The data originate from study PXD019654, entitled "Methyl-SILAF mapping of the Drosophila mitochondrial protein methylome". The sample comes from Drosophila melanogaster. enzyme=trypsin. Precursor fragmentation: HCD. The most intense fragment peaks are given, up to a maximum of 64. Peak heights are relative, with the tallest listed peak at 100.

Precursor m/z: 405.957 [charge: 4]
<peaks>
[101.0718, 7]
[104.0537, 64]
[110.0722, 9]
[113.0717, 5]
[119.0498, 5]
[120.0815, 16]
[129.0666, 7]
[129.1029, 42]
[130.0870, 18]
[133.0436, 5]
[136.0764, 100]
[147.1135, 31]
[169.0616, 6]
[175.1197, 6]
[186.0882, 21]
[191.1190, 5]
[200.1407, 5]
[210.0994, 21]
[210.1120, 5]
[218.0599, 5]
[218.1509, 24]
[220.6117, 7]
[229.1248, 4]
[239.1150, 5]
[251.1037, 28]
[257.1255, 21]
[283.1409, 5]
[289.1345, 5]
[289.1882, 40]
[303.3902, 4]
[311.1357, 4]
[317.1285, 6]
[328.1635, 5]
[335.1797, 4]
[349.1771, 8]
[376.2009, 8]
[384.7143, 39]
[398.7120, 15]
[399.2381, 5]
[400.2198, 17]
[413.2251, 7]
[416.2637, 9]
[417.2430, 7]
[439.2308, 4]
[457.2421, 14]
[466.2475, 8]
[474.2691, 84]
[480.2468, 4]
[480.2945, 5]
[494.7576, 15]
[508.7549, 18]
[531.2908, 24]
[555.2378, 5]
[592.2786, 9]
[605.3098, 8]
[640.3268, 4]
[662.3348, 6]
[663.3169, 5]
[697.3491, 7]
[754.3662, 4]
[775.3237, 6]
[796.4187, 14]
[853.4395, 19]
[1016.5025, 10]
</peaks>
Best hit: KITHC[Carbamidomethyl]GVYGMGQAAK
Confidence: near certain
PTMs: carbamidomethylation on C5; Formula: C69H113N21O20S2; Calculated mass: 1619.7912 Da; Share of listed intensity explained: 68%; Bonds covered: 11 of 14; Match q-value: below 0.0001; Precursor neutral mass: 1619.799 Da; Residues whose order the peaks leave open: K1-H4
Marked peaks: 101.0718: imm. Q | 104.0537: imm. M | 110.0722: imm. H | 129.1029: y1-H2O | 130.0870: y1-NH3 | 133.0436: imm. C(cam) | 136.0764: imm. Y | 147.1135: y1 | 186.0882: GQ internal | 200.1407: y2-H2O | 218.0599: C[Carbamidomethyl]G internal | 218.1509: y2 | 229.1248: y5-NH3²⁺ | 239.1150: TH internal | 257.1255: GQA internal | 289.1882: y3 | 317.1285: C[Carbamidomethyl]GV internal | 328.1635: GQAA internal | 349.1771: b6²⁺ | 398.7120: b7²⁺ | 399.2381: y4-H2O | 400.2198: y4-NH3 | 417.2430: y4 | 457.2421: y5-NH3 | 474.2691: y5 | 480.2468: b8²⁺ | 480.2945: b4 | 508.7549: b9²⁺ | 605.3098: y6 | 640.3268: b5 | 662.3348: y7 | 697.3491: b6 | 796.4187: b7 | 1016.5025: b9